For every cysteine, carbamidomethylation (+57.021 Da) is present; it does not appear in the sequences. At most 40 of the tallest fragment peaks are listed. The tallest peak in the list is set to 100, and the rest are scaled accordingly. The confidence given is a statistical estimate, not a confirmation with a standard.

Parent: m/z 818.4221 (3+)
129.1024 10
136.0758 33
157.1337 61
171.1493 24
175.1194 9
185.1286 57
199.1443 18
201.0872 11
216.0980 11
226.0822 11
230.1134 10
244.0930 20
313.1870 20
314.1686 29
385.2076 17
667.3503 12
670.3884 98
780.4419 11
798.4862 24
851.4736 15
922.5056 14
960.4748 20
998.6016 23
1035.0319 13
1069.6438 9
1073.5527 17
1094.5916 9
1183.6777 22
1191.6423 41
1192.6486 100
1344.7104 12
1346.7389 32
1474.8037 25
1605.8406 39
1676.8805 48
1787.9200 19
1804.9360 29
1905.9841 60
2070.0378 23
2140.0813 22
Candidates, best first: {"ALEAYTQAMQYNASLKPTSPIR": "almost certain"}
Chemical formula: C108H173N29O34S; Precursor mass error: +1.0 ppm; Bond coverage: 15 of 21; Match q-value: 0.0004; Source protein: 14-3-3-like protein, putative (Tb11.02.4700, Q384Y3); Protein positions: 151-172; Organism: Trypanosoma brucei; Neutral mass: 2452.244 Da
Annotated peaks: 175.12 [y1] | 670.39 [y6] | 798.49 [y7] | 998.60 [y9] | 1069.64 [y10] | 1183.68 [y11] | 1346.74 [y12] | 1474.80 [y13] | 1605.84 [y14] | 1676.88 [y15] | 1804.94 [y16] | 1905.98 [y17] | 1035.03 [y18^2] | 2140.08 [y19] | 185.13 [b2] | 314.17 [b3] | 385.21 [b4] | 1787.92 [y16-NH3] | 157.13 [a2] | 201.09 [EA internal] | 230.11 [TQ internal] | 136.08 [Y immonium]

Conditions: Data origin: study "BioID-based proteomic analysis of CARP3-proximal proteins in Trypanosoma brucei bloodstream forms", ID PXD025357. Material from Trypanosoma brucei was analysed. Conditions of this sample: material: cells; time: bloodstream form. Digestion was done with trypsin. The mass spectrometer used for acquisition was Q Exactive. Fragment m/z values are singly charged equivalents where a charge could be assigned, and as recorded otherwise.